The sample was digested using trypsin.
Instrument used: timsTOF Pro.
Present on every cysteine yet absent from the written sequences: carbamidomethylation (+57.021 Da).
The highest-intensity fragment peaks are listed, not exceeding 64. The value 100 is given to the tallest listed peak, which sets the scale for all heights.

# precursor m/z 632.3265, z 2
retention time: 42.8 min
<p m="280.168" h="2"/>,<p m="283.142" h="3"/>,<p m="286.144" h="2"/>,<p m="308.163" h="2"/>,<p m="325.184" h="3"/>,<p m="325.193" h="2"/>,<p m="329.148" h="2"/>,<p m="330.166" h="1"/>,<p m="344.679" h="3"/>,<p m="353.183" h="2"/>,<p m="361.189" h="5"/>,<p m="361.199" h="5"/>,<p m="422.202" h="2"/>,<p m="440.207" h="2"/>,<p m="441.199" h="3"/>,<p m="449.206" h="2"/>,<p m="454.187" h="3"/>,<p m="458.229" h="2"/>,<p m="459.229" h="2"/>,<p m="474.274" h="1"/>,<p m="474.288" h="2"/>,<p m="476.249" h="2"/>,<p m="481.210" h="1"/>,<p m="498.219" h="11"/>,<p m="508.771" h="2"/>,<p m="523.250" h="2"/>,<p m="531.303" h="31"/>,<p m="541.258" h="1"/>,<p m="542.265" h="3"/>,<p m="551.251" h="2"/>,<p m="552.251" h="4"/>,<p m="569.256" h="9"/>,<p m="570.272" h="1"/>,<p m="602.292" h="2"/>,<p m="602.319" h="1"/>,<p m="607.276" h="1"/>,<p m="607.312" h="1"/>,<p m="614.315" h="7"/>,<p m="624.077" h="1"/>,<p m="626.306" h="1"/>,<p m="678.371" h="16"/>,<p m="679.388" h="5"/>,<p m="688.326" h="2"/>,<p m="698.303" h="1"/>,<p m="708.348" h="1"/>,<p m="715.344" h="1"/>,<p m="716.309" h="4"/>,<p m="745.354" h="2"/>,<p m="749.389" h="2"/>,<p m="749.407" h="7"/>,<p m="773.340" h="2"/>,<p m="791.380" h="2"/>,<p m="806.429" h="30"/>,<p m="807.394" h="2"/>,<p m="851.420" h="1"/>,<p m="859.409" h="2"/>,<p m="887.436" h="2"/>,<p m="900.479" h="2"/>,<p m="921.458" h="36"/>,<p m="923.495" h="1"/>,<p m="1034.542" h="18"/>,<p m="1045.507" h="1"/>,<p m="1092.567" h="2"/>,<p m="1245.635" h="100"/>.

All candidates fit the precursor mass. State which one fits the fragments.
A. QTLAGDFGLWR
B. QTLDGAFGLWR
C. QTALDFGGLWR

Candidate B.

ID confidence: 0.99
Annotated peaks: {"325.184": "b3-H2O", "330.166": "int(TLD)", "361.199": "y2", "440.207": "b4-H2O", "441.199": "b4-NH3", "458.229": "b4", "474.288": "y3", "498.219": "b5-NH3", "508.771": "y9-H2O^2", "531.303": "y4", "569.256": "b6-NH3", "678.371": "y5", "715.344": "b7-H2O", "749.407": "y6", "773.340": "b8-NH3", "806.429": "y7", "921.458": "y8", "1034.542": "y9"}